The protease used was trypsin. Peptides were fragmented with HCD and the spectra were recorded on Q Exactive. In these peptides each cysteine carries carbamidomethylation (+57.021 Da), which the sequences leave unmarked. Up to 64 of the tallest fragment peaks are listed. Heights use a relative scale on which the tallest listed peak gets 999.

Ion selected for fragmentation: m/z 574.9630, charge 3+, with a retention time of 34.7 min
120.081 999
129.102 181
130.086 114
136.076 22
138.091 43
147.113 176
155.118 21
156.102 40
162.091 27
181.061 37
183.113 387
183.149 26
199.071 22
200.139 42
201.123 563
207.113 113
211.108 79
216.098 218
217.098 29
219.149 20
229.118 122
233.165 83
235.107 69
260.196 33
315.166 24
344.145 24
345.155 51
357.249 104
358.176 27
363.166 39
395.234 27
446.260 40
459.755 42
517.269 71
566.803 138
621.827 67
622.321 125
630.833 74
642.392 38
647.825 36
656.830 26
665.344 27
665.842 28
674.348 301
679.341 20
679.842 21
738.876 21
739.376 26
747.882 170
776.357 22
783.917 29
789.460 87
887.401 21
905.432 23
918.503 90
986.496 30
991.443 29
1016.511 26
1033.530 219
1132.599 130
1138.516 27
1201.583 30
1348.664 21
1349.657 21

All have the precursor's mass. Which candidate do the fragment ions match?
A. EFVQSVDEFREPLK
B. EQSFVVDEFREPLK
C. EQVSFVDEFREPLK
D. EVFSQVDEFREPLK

Choice D, EVFSQVDEFREPLK.

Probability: 99%
Assigned peaks: 120.08 imm(F); 129.10 y_1-H2O; 130.09 y_1-NH3; 147.11 y_1; 201.12 a_2; 207.11 int. FS-CO; 211.11 b_2-H2O; 216.10 int. SQ; 217.10 int. FS-H2O; 229.12 b_2; 235.11 int. FS; 260.20 y_2; 315.17 int. SQV; 344.15 int. VDE; 345.16 int. FSQ-H2O; 357.25 y_3; 358.18 b_3-H2O; 363.17 int. FSQ; 395.23 y_6++; 459.76 y_7++; 517.27 y_8++; 566.80 y_9++; 621.83 y_10-H2O++; 622.32 y_10-NH3++; 630.83 y_10++; 642.39 y_5; 665.34 y_11-H2O++; 665.84 y_11-H2O++ M+1; 674.35 y_11++; 738.88 y_12-H2O++; 739.38 y_12-NH3++; 747.88 y_12++; 789.46 y_6; 918.50 y_7; 1016.51 y_8-NH3; 1033.53 y_8; 1132.60 y_9